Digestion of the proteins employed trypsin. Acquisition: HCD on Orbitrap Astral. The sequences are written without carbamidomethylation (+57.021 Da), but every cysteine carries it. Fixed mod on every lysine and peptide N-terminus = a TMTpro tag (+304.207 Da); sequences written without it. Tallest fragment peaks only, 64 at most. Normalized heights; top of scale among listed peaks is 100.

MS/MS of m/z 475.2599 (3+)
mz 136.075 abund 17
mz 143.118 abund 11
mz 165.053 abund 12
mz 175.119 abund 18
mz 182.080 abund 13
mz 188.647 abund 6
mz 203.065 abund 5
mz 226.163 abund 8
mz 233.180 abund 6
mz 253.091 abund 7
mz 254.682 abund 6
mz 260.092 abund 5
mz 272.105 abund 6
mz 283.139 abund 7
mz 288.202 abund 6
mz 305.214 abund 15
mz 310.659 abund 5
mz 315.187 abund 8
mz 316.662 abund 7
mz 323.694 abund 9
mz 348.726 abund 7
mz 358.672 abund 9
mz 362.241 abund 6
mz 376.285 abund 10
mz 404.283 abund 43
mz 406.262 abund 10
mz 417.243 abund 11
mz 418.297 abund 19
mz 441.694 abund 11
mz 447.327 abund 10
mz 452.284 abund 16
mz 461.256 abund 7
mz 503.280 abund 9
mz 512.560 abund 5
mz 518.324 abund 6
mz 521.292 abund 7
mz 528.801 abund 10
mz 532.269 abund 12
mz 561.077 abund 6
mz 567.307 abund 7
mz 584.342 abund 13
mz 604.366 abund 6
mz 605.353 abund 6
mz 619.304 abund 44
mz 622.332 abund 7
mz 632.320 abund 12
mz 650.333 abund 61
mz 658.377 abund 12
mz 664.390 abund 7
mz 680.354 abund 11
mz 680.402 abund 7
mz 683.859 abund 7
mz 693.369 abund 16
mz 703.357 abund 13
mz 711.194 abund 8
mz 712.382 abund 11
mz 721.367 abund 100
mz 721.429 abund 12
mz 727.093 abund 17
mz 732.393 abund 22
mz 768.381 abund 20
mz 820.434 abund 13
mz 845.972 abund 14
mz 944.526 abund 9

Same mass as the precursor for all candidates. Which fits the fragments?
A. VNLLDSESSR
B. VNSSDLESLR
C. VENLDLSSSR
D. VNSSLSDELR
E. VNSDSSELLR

D fits best.

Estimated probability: 99%
Explained peaks: 175.12 (y1), 288.20 (y2), 305.21 (whole tag), 376.29 (a1), 404.28 (b1), 417.24 (y3), 518.32 (b2), 532.27 (y4), 605.35 (b3), 619.30 (y5), 732.39 (y6)